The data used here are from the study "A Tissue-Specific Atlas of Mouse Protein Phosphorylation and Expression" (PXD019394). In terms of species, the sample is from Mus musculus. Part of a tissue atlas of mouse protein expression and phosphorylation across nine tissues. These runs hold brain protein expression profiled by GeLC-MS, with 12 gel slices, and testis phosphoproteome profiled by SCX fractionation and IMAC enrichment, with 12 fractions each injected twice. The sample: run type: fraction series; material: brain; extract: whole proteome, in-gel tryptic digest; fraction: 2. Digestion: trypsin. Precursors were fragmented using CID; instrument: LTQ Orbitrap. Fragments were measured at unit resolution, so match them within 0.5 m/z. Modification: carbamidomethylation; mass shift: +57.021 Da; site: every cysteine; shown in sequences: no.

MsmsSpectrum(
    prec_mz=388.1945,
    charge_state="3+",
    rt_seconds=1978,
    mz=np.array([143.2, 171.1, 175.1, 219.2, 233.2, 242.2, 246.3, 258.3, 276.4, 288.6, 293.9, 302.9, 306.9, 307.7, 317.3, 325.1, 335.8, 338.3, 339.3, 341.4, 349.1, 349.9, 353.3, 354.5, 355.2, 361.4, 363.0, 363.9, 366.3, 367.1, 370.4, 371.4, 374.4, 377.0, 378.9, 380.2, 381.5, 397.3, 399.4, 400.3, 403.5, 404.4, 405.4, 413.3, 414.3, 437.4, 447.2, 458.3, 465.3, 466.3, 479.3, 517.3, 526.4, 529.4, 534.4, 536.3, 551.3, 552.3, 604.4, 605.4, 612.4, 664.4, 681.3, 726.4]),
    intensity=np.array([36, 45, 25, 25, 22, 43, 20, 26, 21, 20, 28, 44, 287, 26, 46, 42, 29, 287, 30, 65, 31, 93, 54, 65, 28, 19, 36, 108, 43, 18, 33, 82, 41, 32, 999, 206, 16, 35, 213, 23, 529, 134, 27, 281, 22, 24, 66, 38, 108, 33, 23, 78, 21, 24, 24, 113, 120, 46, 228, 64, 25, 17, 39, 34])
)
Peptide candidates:
- HDLVM[+15.9949]NVYR [99%]
Modifications: oxidation on M5
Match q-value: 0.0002
Organism: Mus musculus
Precursor neutral mass: 1161.562 Da
Peaks accounted for: y1 = 175.1, b5^2 = 306.9, y2 = 338.3, y5^2 = 349.9, b6^2 = 363.9, b3 = 366.3, y6^2 = 399.4, b7^2 = 413.3, y3 = 437.4, b4 = 465.3, b4 isotope = 466.3, y4 = 551.3, y4 isotope = 552.3, b5 = 612.4, b6 = 726.4